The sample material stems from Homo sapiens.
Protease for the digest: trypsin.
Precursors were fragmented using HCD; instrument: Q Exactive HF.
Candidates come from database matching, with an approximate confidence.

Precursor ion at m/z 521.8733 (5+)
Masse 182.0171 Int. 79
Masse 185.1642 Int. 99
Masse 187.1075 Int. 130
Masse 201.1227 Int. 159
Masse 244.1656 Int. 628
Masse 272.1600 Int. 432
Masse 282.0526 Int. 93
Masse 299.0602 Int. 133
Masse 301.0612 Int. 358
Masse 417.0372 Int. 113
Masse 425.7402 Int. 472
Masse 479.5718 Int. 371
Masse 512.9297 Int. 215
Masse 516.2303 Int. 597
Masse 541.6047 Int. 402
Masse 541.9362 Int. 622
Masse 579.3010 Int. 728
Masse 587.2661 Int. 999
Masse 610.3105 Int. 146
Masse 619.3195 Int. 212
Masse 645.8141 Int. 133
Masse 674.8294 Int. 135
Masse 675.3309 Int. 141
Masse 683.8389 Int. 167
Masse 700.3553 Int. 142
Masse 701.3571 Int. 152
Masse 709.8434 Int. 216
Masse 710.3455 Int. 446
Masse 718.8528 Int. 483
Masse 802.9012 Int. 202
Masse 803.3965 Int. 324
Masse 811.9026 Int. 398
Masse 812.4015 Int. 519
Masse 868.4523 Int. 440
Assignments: 587.2661 is b5; 579.3010 is y15 3+; 244.1656 is a2; 541.9362 is y14 3+ iso1; 516.2303 is b4; 812.4015 is y14 2+ iso1; 718.8528 is y12 2+; 425.7402 is y6 2+; 710.3455 is y12-NH3 2+; 868.4523 is y15 2+; 272.1600 is b2; 541.6047 is y14 3+; 811.9026 is y14 2+; 479.5718 is y12 3+; 803.3965 is y14-NH3 2+; 709.8434 is y12-H2O 2+; 802.9012 is y14-H2O 2+; 201.1227 is internal LS; 700.3553 is b6; 675.3309 is y11-NH3 2+ iso1; 674.8294 is y11-NH3 2+; 187.1075 is internal SV
Best hit: (cam)-TIEDAIAVLSVAEEAADRHPERR
Est. probability: 0.40
Competing matches: something unlisted - 0.60